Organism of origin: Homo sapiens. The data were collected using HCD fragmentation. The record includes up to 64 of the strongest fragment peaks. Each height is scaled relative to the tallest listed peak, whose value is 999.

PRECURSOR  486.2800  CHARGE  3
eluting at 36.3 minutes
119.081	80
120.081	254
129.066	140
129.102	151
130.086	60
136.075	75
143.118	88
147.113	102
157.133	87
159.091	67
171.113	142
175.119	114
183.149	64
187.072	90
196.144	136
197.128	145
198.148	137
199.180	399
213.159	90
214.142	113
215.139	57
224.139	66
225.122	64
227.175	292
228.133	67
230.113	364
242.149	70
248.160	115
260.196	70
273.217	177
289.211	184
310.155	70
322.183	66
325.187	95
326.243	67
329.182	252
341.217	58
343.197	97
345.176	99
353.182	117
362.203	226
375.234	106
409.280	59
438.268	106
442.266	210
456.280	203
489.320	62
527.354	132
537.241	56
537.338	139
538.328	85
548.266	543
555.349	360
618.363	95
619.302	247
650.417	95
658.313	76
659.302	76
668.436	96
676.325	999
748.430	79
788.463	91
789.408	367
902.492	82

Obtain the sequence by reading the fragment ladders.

Charge 3+ and m/z 486.2800 put the neutral mass of the precursor at 1455.818 Da.

y ladder from the C-terminus, baseline water + proton = 19.018:
y1 147.113: +128.095 = K
y2 248.160: +101.047 = T
y3 362.203: +114.043 = N
y? 548.266: +186.063 = a gap (could be W, or A + D, or E + G, in either order)
y? 619.302: +71.036 = A
y? 676.325: +57.023 = G
y? 789.408: +113.083 = L/I
y? 902.492: +113.084 = L/I
From the final y ion to the whole peptide (MH+): 554.33 = an unassigned stretch

b ions read from the N-terminal end; the starting point is a proton (1.007):
b2 227.175: +226.168 = maybe L/I + L/I
b4 456.280: +229.105 = a gap (could be Q + T, in either order)
b5 555.349: +99.069 = V
b6 668.436: +113.087 = L/I

These steps get as far as <226.168><229.105>VLLGA<186.063>NTK, leaving the gaps open. Any L could be I.

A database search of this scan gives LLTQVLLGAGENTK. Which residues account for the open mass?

LL accounts for the 226.168 gap (calc. 226.168).
TQ accounts for the 229.105 gap (calc. 229.106).
GE accounts for the 186.063 gap (calc. 186.064).
The whole peptide comes to 1455.830 Da, against 1455.818 measured.

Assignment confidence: 90%
Peak labels: 129.066 [internal-GA], 129.102 [y(1)-H2O], 130.086 [y(1)-NH3], 143.118 [internal-LG-CO], 147.113 [y(1)], 171.113 [internal-LG], 187.072 [internal-GE], 197.128 [internal-LT-H2O], 199.180 [a(2)], 213.159 [internal-VL], 215.139 [internal-LT], 227.175 [b(2)], 228.133 [internal-QV], 230.113 [internal-TQ], 242.149 [internal-LGA], 248.160 [y(2)], 310.155 [y(6)^2], 325.187 [internal-LTQ-H2O], 326.243 [internal-VLL], 329.182 [internal-TQV], 341.217 [internal-QVL], 343.197 [internal-LTQ], 345.176 [y(3)-NH3], 362.203 [y(3)], 438.268 [b(4)-H2O], 442.266 [internal-LTQV], 456.280 [b(4)], 527.354 [a(5)], 537.338 [b(5)-H2O], 548.266 [y(5)], 555.349 [b(5)], 619.302 [y(6)], 650.417 [b(6)-H2O], 658.313 [y(7)-H2O], 659.302 [y(7)-NH3], 668.436 [b(6)], 676.325 [y(7)], 789.408 [y(8)], 902.492 [y(9)]